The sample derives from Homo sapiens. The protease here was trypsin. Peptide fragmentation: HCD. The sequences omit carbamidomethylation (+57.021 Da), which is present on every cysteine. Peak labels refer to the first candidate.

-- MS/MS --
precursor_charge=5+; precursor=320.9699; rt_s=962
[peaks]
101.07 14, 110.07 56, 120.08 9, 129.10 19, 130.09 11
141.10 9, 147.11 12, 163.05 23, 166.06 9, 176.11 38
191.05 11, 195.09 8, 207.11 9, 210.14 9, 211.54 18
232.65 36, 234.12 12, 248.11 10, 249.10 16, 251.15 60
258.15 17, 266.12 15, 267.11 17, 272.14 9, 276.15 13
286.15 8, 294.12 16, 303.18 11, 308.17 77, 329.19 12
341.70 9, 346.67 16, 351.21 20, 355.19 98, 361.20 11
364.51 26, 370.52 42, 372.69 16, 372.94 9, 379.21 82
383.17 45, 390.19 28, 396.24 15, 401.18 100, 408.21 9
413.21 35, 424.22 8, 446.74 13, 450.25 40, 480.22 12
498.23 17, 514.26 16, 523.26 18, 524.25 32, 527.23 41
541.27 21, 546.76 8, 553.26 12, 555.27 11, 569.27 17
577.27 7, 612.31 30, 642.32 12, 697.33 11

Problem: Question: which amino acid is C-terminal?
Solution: Lysine, K.

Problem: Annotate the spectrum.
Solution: {"y1 +K": 147.11, "y2 +E": 276.15, "y3 +H": 413.21, "y3++": 207.11, "y4 +Q": 541.27, "y5 +A": 612.31, "y6++ +P": 355.19, "y9++ +ERD": 555.27, "y9+++": 370.52, "y10+++ +I": 408.21, "b2 +LH": 251.15, "b3 +G": 308.17, "b4 +A": 379.21, "b8++": 446.74, "y1-H2O": 129.10, "y1-NH3": 130.09, "y2-H2O": 258.15, "y4-H2O": 523.26, "y4-NH3": 524.25, "y6-NH3++": 346.67, "y9-NH3++": 546.76, "b4-H2O": 361.20, "a4": 351.21, "HG internal": 195.09, "HE-H2O internal": 249.10, "QH internal": 266.12, "HE internal": 267.11, "RD internal": 272.14, "ER internal": 286.15, "ERD-H2O internal": 383.17, "ERD internal": 401.18, "ERDP internal": 498.23, "IERD internal": 514.26, "immonium Q": 101.07, "immonium H": 110.07}

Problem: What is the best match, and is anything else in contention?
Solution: LHGAIERDPAQHEK
P(correct): 99%

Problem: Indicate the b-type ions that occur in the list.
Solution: b2, b3, b4 and b8.

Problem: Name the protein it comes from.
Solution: SWI/SNF-related matrix-associated actin-dependent regulator of chromatin subfamily E member 1-related (HMG20B, Q9P0W2), residues 287 to 300.

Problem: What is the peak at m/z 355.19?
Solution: m/z 355.19 is assigned as y6++, that is, the last 6 residues (PAQHEK), charge 2+.

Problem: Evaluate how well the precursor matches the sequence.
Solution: Error +0.9 ppm vs. calculated m/z 320.9696.